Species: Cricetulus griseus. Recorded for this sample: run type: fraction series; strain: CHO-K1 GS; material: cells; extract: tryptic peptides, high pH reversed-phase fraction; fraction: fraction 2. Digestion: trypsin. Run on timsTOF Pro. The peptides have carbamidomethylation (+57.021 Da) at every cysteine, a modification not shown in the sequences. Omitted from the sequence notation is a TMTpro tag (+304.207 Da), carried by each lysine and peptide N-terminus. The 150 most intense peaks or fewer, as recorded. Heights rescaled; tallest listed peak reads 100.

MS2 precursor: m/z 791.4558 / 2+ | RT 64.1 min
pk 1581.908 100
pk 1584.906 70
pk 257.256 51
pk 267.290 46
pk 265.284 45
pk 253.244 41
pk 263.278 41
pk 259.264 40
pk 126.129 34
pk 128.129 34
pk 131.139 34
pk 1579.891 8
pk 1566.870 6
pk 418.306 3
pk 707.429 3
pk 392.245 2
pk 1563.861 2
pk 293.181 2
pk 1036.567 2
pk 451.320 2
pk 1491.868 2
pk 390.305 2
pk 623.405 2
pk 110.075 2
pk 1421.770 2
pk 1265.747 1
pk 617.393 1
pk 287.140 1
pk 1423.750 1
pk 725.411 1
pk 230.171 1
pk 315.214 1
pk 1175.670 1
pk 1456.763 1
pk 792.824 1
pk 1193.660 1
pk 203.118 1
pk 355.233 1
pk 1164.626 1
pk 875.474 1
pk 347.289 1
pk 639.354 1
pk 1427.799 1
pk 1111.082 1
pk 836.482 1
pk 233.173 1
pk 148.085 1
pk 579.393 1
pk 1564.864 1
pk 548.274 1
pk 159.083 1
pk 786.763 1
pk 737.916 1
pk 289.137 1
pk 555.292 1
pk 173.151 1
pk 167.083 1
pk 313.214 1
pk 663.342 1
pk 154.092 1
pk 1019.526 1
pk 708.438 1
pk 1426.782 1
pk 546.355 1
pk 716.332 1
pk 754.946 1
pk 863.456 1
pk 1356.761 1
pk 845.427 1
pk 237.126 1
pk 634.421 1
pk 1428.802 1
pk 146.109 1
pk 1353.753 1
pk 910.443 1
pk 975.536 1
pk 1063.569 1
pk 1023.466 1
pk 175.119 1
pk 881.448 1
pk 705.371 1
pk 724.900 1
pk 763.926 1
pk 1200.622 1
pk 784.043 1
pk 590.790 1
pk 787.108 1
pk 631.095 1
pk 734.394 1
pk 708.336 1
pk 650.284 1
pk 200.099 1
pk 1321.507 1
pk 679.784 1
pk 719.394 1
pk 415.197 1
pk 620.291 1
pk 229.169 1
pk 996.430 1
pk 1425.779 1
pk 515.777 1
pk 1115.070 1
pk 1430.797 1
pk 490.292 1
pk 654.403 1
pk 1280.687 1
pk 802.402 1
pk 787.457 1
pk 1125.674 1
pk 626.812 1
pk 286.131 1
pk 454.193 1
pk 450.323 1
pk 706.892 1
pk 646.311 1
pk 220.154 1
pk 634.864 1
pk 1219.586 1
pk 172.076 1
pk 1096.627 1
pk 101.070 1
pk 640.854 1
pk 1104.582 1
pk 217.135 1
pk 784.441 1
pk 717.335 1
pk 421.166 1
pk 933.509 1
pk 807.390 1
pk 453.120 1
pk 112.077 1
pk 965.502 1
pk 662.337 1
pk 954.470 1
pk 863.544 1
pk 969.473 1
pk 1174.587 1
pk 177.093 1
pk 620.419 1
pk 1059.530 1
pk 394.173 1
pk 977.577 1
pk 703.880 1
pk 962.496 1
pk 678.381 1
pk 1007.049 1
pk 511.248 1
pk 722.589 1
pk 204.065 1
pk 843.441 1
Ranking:
1. LQAEEQQK (confidence 0.90)
Modifications: only the fixed ones | Molecular formula: C56[13C]14H118N14[15N]4O22 | Calculated mass: 1580.9019 Da | Precursor mass error: -3.1 ppm | Intensity explained: 34% | Bond coverage: 6 of 7 | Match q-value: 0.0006
Assignments:
| m/z | ion |
|---|---|
| 101.070 | immonium Q |
| 126.129 | reporter |
| 128.129 | reporter |
| 131.139 | reporter |
| 390.305 | a1 |
| 418.306 | b1 |
| 451.320 | y1 |
| 546.355 | b2 |
| 617.393 | b3 |
| 707.429 | y3 |
| 708.438 | y3 isotope |
| 836.482 | y4 |
| 875.474 | b5 |
| 1019.526 | y6-NH3 |
| 1036.567 | y6 |
| 1164.626 | y7 |
| 1581.908 | precursor |